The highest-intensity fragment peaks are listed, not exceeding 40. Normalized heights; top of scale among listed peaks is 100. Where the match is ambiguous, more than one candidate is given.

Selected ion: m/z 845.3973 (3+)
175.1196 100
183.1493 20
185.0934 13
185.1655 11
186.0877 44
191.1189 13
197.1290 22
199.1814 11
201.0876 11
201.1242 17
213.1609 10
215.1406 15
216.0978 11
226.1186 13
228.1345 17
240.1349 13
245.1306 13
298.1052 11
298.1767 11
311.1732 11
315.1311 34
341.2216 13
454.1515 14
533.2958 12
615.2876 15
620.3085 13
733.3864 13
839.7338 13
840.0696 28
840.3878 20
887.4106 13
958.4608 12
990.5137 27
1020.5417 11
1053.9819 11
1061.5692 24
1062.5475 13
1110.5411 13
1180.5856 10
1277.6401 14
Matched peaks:
- 175.1196: y1+ +R
- 620.3085: y6+
- 733.3864: y7+ +L
- 990.5137: y10+ +SGL
- 1061.5692: y11+ +A
- 1277.6401: y13+ +SE
- 1053.9819: y21++
- 1110.5411: y22++ +L
- 186.0877: b2+ +NA
- 315.1311: b3+ +E
- 216.0978: y4-NH3++
- 298.1052: b3-NH3+
- 839.7338: precursor-NH3+++
- 197.1290: int(LT-H2O)
- 201.0876: int(AE)
- 215.1406: int(LT)
- 840.0696: precursor-NH3+++ M+1
Best candidate: NAELEAQLAAAHSEASGLLTASGER and a calcium ion in place of two protons (+37.947 Da), position not fixed by the fragments [uncertain]
Measured neutral mass: 2533.170 Da

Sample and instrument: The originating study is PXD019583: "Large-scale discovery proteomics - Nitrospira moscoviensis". Organism(s): Nitrospira moscoviensis. Sample details: strain: M-1; genome: NZ_CP011801.1; material: cells; medium: NOB mineral salts medium with nitrite; setting: membrane bioreactor, steady state; extract: membrane protein fraction (DDM solubilised). Digestion was done with trypsin. Instrument of acquisition: Q Exactive.